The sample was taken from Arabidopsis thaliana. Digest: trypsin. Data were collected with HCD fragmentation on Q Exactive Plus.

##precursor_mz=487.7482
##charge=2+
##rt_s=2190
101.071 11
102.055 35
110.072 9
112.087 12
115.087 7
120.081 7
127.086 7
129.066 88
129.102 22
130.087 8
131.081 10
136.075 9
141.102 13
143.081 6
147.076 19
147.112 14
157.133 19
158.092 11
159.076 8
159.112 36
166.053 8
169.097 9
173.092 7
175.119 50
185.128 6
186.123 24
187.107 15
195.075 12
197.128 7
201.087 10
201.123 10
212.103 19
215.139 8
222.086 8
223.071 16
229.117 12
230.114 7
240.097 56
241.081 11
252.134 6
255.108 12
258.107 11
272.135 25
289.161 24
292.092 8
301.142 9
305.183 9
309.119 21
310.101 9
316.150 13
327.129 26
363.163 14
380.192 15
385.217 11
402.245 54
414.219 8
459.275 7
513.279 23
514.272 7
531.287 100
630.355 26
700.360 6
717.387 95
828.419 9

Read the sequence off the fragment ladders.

The 2+ precursor at m/z 487.7482 corresponds to a neutral mass of 973.482 Da.

Start at 19.018 (water plus a proton) and follow the y series from the C-terminus:
y1 175.119: +156.101 = R
y2 289.161: +114.042 = N
y3 402.245: +113.084 = L/I
y4 531.287: +129.042 = E
y5 630.355: +99.068 = V
y6 717.387: +87.032 = S
Gap between the last y ion and the whole peptide (MH+): 257.10 = maybe A + W, or C(+57.02) + P, or E + Q; order not shown

That gives <gap 257.10>SVELNR; these steps do not settle the rest. Leu and Ile weigh the same, so both are written L.

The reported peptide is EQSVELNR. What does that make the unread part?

- EQ: calculated 257.101, observed 257.10
Calculated mass 973.483 Da; observed 973.482 Da.

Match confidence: secure
Peak annotations: imm. Q 101.071, a1 102.055, imm. R-NH3 112.087, y1-NH3 158.092, internal SV-CO 159.112, internal SV-H2O 169.097, y1 175.119, internal SV 187.107, internal VE-CO 201.123, internal VE 229.117, a2 230.114, b2-H2O 240.097, b2-NH3 241.081, b2 258.107, y2-NH3 272.135, y2 289.161, internal SVE 316.150, b3-H2O 327.129, y3-NH3 385.217, y3 402.245, y7-H2O 2+ 414.219, y4-H2O 513.279, y4 531.287, y5 630.355, y6-NH3 700.360, y6 717.387, y7-NH3 828.419